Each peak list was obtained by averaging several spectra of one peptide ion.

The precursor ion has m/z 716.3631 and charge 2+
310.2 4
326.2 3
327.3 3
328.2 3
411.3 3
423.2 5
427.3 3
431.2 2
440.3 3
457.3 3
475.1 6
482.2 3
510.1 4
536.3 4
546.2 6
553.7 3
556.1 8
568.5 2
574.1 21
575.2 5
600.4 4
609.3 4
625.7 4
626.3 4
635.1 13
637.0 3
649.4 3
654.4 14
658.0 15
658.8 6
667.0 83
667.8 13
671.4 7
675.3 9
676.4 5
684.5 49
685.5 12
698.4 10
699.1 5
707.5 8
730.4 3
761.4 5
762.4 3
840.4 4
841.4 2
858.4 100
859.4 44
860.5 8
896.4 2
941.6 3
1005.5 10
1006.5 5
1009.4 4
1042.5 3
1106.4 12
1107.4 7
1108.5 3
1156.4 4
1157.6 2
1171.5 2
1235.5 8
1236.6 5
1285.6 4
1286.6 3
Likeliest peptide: VPETM(ox)PPQLFEK
Est. probability: 0.99
Lower-ranked matches: n/a
Modified residues: oxidation on M5 | Theoretical neutral mass: 1430.7116 Da | Matched intensity: 63% | Taxon: Escherichia coli
Annotated peaks: {"b3": 326.2, "y3": 423.2, "b4": 427.3, "y4": 536.3, "a5": 546.2, "b5-H2O": 556.1, "b5": 574.1, "b5 iso1": 575.2, "y11-H2O 2+": 658.0, "y11 2+": 667.0, "b6": 671.4, "y6": 761.4, "y6 iso1": 762.4, "y7-H2O": 840.4, "y7": 858.4, "y7 iso1": 859.4, "b8": 896.4, "y8": 1005.5, "y8 iso1": 1006.5, "b9": 1009.4, "y9": 1106.4, "y9 iso1": 1107.4, "b10": 1156.4, "b10 iso1": 1157.6, "y10": 1235.5, "y10 iso1": 1236.6, "b11": 1285.6, "b11 iso1": 1286.6}

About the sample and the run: Sample from Escherichia coli. Which fragmentation method? CID. The fragment scans are low resolution (about ±0.5 m/z).